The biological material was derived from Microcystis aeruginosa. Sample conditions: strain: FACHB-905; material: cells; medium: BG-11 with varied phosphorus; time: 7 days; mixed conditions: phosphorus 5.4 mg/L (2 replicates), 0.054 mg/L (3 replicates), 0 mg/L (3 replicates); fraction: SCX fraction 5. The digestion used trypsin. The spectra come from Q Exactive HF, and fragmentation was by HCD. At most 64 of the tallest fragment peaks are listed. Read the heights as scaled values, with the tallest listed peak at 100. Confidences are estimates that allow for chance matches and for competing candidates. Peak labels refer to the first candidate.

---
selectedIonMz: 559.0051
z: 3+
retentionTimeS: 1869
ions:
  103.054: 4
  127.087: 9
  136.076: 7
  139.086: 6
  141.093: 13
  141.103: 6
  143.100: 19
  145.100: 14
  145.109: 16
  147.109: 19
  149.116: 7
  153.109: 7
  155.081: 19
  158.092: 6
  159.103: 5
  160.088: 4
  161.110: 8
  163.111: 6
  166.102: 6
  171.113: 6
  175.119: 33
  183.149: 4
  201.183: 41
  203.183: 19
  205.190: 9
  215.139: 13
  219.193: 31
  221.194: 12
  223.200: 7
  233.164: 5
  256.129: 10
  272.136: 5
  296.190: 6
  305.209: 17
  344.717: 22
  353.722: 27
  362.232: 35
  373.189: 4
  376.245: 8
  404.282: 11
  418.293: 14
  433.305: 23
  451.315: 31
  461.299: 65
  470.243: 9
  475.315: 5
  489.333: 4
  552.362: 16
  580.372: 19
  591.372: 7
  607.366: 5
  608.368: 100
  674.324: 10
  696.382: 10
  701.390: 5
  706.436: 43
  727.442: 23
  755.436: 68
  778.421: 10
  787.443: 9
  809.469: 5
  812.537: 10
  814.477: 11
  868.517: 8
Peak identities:
y1+: 451.315
y2+: 552.362
y4+: 706.436
y4++: 353.722
b1+: 362.232
b2+: 461.299
b3+: 608.368
b4+: 755.436
b5+: 868.517
y3-H2O+: 591.372
y3-H2O++: 296.190
y4-H2O++: 344.717
a2+: 433.305
a3+: 580.372
a4+: 727.442
internal PG-CO: 127.087
internal PG: 155.081
internal IT: 215.139
internal TPG: 256.129
whole tag: 305.209
Candidate: (+304.21)-GVFFITPGTK(+304.21) - confident, 99%
PTMs: an iTRAQ 8-plex tag on the N-terminus and an iTRAQ 8-plex tag on K10; Formula: C66[13C]14H127N17[15N]2O19; Monoisotopic mass: 1673.9966 Da; Precursor mass error: -1.9 ppm; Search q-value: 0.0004; Protein's organism: Microcystis aeruginosa; Neutral mass: 1673.993 Da; Stretches of unproven order: P7-G8